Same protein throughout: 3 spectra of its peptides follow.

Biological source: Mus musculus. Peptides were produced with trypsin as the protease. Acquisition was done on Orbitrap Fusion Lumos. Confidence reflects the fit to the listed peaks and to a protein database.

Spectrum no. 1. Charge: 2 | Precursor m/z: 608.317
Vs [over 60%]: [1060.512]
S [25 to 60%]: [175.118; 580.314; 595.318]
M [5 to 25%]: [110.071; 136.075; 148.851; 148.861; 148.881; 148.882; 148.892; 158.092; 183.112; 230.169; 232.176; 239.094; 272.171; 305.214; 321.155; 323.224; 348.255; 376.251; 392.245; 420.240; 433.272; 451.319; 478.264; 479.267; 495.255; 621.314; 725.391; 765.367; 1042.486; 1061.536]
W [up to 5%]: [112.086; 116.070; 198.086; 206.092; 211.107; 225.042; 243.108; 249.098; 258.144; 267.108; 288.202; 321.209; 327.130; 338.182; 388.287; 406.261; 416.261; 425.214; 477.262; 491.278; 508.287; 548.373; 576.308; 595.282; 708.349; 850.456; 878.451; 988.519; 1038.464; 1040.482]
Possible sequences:
- [TMTpro]-SNDSGIYR [very high, 99%]
Peak identities: 112.086 (immonium R-17) | 136.075 (immonium Y) | 158.092 (y1-17) | 175.118 (y1) | 258.144 (int SGI) | 305.214 (tag ion) | 321.155 (y2-17) | 338.182 (y2) | 392.245 (b1) | 508.287 (y4) | 595.318 (y5) | 621.314 (b3) | 708.349 (b4) | 765.367 (b5) | 850.456 (a6) | 878.451 (b6)

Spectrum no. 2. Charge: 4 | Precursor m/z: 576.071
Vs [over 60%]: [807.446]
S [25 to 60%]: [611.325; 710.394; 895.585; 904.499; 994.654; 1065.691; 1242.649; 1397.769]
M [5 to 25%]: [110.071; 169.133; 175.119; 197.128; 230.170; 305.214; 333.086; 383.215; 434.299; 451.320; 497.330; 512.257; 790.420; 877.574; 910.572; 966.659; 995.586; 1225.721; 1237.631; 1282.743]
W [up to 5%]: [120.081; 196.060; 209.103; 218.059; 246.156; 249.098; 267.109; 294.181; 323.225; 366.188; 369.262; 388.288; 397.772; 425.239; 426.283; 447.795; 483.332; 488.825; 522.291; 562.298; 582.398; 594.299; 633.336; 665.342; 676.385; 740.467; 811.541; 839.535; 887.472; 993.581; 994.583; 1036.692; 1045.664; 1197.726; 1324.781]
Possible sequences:
- [TMTpro]-K[TMTpro]GTVAC[Carbamidomethyl]GDPPVVEHAR [very high, 99%]
Peak identities: 110.071 (immonium H) | 169.133 (int PV-28) | 175.119 (y1) | 197.128 (int PV) | 209.103 (int HA) | 218.059 (int C[Carbamidomethyl]G) | 246.156 (y2) | 249.098 (int EH-18) | 267.109 (int EH) | 294.181 (int PPV) | 305.214 (tag ion) | 333.086 (int C[Carbamidomethyl]GD) | 366.188 (y3-17) | 369.262 (b1(2+)) | 383.215 (y3) | 397.772 (b2(2+)) | 425.239 (int PVVE) | 488.825 (b4-18(2+)) | 512.257 (y4) | 522.291 (int PPVVE) | 562.298 (int PVVEH) | 594.299 (y5-17) | 611.325 (y5) | 633.336 (int PVVEHA) | 710.394 (y6) | 790.420 (y7-17) | 807.446 (y7) | 877.574 (b3-18) | 887.472 (y8-17) | 895.585 (b3) | 904.499 (y8) | 966.659 (a4) | 994.654 (b4) | 1065.691 (b5) | 1197.726 (a6) | 1225.721 (b6) | 1282.743 (b7) | 1397.769 (b8)

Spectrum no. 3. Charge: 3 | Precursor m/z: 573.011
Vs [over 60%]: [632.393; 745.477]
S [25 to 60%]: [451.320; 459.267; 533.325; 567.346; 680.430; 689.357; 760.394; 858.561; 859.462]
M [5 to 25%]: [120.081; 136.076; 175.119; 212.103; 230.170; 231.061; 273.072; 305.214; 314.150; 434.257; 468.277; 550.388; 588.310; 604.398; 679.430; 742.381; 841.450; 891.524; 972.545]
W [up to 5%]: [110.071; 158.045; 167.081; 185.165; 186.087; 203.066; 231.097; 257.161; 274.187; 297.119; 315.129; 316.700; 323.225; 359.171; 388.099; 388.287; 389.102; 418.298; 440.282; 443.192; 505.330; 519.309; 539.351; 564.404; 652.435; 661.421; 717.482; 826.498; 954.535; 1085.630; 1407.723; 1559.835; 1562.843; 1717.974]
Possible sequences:
- [TMTpro]-EVVLLVATEGQVR [very high, 99%]
Peak identities: 175.119 (y1) | 186.087 (int GQ) | 231.097 (int TE) | 257.161 (y2-17) | 274.187 (y2) | 297.119 (int EGQ-18) | 305.214 (tag ion) | 315.129 (int EGQ) | 434.257 (b1) | 459.267 (y4) | 505.330 (a2) | 533.325 (b2) | 588.310 (y5) | 604.398 (a3) | 632.393 (b3) | 689.357 (y6) | 717.482 (a4) | 742.381 (y7-18) | 745.477 (b4) | 760.394 (y7) | 841.450 (y8-18) | 858.561 (b5) | 859.462 (y8) | 954.535 (y9-18) | 972.545 (y9) | 1085.630 (y10)

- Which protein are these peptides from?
  Aggrecan core protein (Acan, Q61282).